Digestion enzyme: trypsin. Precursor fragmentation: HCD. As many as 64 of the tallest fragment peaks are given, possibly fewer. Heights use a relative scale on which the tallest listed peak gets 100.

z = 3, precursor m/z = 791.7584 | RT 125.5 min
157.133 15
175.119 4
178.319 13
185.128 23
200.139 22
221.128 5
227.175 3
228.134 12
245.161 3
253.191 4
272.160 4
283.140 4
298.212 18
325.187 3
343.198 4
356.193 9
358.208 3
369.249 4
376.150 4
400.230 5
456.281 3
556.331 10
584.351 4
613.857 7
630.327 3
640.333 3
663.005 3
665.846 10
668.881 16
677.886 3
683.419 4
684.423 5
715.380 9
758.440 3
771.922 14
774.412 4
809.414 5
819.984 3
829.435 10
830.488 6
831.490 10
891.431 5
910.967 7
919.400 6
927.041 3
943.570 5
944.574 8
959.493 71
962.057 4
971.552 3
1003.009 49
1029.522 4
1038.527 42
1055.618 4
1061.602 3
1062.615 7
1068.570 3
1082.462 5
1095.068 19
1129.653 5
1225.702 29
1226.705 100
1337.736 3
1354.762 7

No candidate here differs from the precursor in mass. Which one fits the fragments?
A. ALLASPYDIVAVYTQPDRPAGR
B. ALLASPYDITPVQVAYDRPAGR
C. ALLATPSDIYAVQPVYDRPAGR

A - ALLASPYDIVAVYTQPDRPAGR.

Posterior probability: 95%
Assignments: a2 (157.133); y1 (175.119); b2 (185.128); LL internal (227.175); LAS internal (272.160); b3 (298.212); b4 (369.249); PYD internal (376.150); y4 (400.230); b5 (456.281); y5 (556.331); y11^2+ (630.327); y12^2+ (665.846); y13^2+ (715.380); y14^2+ (771.922); y15^2+ (829.435); y16^2+ (910.967); y17^2+ (959.493); y18^2+ (1003.009); y19-H2O^2+ (1029.522); y19^2+ (1038.527); y20^2+ (1095.068)